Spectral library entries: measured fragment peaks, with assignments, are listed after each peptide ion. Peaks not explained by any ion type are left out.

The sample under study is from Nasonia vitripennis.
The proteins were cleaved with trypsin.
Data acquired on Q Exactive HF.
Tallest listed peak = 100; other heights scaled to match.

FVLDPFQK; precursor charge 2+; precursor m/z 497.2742
	120.081, 100.0 <imm F>
	219.149, 81.1 <a2>
	86.097, 70.9 <imm L/I>
	519.292, 60.2 <y4>
	72.081, 31.0 <imm V>
	247.144, 23.4 <b2>
	747.401, 22.9 <y6>
	129.102, 18.7 <y1-H2O>
	70.066, 17.9 <imm P>
	84.081, 12.9 <imm K-NH3>
	185.164, 11.5 <int(VL-CO)>
	275.171, 10.5 <y2>
	147.113, 10.0 <y1>
	373.185, 9.6 <int(PFQ)>
	201.123, 9.0 <int(LD-CO)>
	634.316, 7.7 <y5>
	84.045, 6.9 <imm Q-NH3>
	130.086, 6.1 <y1-NH3>
	258.143, 6.1 <y2-NH3>
	229.118, 5.0 <int(LD)>
	245.128, 5.0 <int(PF)>
	257.161, 4.7 <y2-H2O>
	101.071, 4.7 <imm Q>
	422.238, 4.3 <y3>
	213.159, 3.5 <int(VL)>
	846.470, 3.1 <y7>
ID confidence: 0.99

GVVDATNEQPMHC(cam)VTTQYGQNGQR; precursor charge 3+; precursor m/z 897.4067
	1218.030, 100.0 <y21^2>
	822.386, 95.2 <y7>
	888.895, 89.9 <y15^2>
	659.323, 88.8 <y6>
	1152.528, 88.0 <y10>
	1125.000, 68.9 <y19^2>
	1161.008, 59.0 <y20^2 isotope>
	1051.483, 55.5 <y9>
	944.410, 53.5 <y16-NH3^2>
	1074.460, 46.8 <y18^2>
	1411.614, 46.0 <y12>
	950.439, 41.1 <y8>
	774.846, 40.0 <y13^2>
	1125.484, 37.6 <b11-NH3>
	1251.590, 23.8 <y11>
	1160.507, 23.7 <y20^2>
	1209.508, 23.5 <y21-NH3^2>
	215.102, 23.3 <int(VD)>
	1776.759, 22.7 <y15>
	1267.557, 19.8 <y22^2>
	1152.002, 19.4 <y20-NH3^2>
	371.190, 18.9 <b4>
	625.254, 16.2 <int(PMHC(cam)V)>
	1116.477, 15.9 <y19-NH3^2>
	1135.527, 15.6 <y10-NH3>
	256.164, 15.3 <b3>
	943.918, 14.8 <y16-H2O^2>
	1259.048, 13.7 <y22-NH3^2>
	474.234, 12.6 <y4>
ID confidence: 0.99

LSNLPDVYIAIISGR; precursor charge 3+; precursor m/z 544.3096
	616.376, 100.0 <y6>
	136.075, 78.7 <imm Y>
	432.255, 72.1 <y4>
	319.171, 34.3 <y3>
	902.458, 26.5 <b8>
	729.461, 26.4 <y7>
	739.391, 20.2 <b7>
	312.154, 17.6 <int(PDV)>
	201.123, 17.5 <b2>
	892.518, 15.5 <y8>
	175.119, 15.4 <y1>
	157.133, 15.4 <int(IA-CO)>
	213.086, 15.1 <int(PD)>
	315.166, 15.1 <b3>
	232.140, 10.1 <y2>
	885.439, 10.0 <b8-NH3>
	302.143, 9.8 <y3-NH3>
	475.218, 9.7 <int(PDVY)>
	185.128, 9.2 <int(IA)>
	158.092, 9.2 <y1-NH3>
	200.139, 8.4 <int(NL-CO)>
	228.133, 4.7 <int(NL)>
	884.448, 4.5 <b8-H2O>
	173.128, 4.3 <a2>
	722.373, 4.1 <b7-NH3>
	1203.667, 4.0 <y11>
ID confidence: 0.99

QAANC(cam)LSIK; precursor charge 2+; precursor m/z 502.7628
	493.756, 100.0 <p-H2O^2>
	147.113, 90.9 <y1>
	129.102, 65.1 <y1-H2O>
	86.097, 57.1 <imm L/I>
	347.228, 43.5 <y3>
	84.081, 36.4 <imm K-NH3>
	130.086, 34.6 <y1-NH3>
	620.344, 29.7 <y5>
	805.419, 29.4 <y7>
	172.108, 26.3 <a2>
	734.391, 23.2 <y6>
	84.045, 21.0 <imm Q-NH3>
	101.071, 20.6 <a1>
	727.318, 20.3 <b7-H2O>
	260.196, 18.2 <y2>
	182.093, 17.3 <b2-H2O>
	528.190, 15.1 <b5-NH3>
	460.313, 14.4 <y4>
	183.076, 14.1 <b2-NH3>
	186.087, 13.0 <int(AN)>
	200.101, 12.5 <b2>
ID confidence: 0.99

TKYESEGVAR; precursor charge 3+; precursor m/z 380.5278
	402.245, 100.0 <y4>
	246.156, 65.5 <y2>
	129.102, 51.5 <int(GV-CO)>
	102.055, 37.1 <imm E>
	136.076, 27.2 <imm Y>
	84.045, 26.9 <imm E-H2O>
	175.119, 22.7 <y1>
	84.081, 20.3 <imm K-NH3>
	345.224, 16.1 <y3>
	513.279, 12.7 <y5-H2O>
	531.287, 12.4 <y5>
	229.130, 10.7 <y2-NH3>
	230.151, 10.4 <b2>
	265.117, 10.1 <int(YE-CO)>
	199.070, 8.7 <int(ES-H2O)>
	293.114, 8.1 <int(YE)>
	618.324, 7.5 <y6>
	157.096, 6.9 <int(GV)>
	217.081, 6.2 <int(ES)>
	609.285, 5.8 <b5>
	393.213, 5.5 <b3>
	591.273, 4.8 <b5-H2O>
	212.138, 4.7 <b2-H2O>
	504.243, 4.6 <b4-H2O>
	600.303, 4.5 <y6-H2O>
	522.254, 4.1 <b4>
	375.200, 4.1 <b3-H2O>
	158.091, 2.5 <y1-NH3>
	385.221, 2.4 <y4-NH3>
ID confidence: 0.95